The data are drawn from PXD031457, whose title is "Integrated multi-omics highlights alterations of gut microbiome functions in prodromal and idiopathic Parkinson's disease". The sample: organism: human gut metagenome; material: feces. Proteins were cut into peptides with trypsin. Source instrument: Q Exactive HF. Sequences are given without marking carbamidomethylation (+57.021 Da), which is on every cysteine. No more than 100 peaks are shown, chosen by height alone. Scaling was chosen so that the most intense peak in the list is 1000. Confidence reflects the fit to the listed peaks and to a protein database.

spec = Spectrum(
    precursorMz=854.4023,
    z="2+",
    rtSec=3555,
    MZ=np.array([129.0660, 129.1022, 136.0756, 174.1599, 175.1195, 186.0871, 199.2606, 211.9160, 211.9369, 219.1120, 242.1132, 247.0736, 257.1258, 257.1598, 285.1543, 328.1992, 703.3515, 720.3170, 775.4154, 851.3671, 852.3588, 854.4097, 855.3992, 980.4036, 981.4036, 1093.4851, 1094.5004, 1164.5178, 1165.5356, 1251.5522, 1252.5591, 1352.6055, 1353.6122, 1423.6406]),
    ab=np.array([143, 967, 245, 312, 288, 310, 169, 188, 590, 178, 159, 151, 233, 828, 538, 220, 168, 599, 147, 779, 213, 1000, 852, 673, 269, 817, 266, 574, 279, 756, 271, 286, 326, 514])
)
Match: AGGVATSALEMSQNSER
Match confidence: 99%
Chemical formula: C67H114N22O28S | Explained intensity: 56% | Backbone bonds with an ion: 11 of 16 | Neutral mass: 1706.790 Da | Termini: one end was not made by the enzyme
Assignments: 175.1195: y1+ +R, 720.3170: y6+, 851.3671: y7+ +M, 980.4036: y8+ +E, 1093.4851: y9+ +L, 1164.5178: y10+ +A, 1251.5522: y11+ +S, 1352.6055: y12+ +T, 1423.6406: y13+ +A, 129.0660: b2+ +AG, 186.0871: b3+ +G, 285.1543: b4+ +V, 257.1598: a4+, 981.4036: y8+ isotope, 1252.5591: y11+ isotope, 1353.6122: y12+ isotope